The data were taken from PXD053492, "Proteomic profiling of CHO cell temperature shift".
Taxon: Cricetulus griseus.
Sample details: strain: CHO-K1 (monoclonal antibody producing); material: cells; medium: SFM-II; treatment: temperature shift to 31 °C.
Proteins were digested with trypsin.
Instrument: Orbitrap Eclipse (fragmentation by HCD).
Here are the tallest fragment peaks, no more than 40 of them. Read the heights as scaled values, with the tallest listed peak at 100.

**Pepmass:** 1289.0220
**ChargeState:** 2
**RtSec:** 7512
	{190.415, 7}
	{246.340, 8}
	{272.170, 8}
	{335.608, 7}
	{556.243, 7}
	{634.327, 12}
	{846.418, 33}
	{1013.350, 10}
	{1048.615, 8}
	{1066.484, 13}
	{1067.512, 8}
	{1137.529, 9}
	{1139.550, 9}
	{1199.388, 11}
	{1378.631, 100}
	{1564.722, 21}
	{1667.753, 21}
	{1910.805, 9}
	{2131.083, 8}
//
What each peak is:
y2: 272.17
y5: 634.33
y7: 846.42
b9: 1013.35
y9: 1066.48
y10: 1137.53
b10: 1199.39
y13: 1378.63
y14: 1564.72
y15: 1667.75
y17: 1910.81
Proposed peptide: DGSDYEGWCWPGSAGYPDFTNPR
Chance of being right: 0.90
Modified residues: none
Chemical formula: C115H149N29O38S
Theoretical neutral mass: 2576.0339 Da
Bonds covered: 9 of 22
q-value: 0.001
Observed mass: 2576.029 Da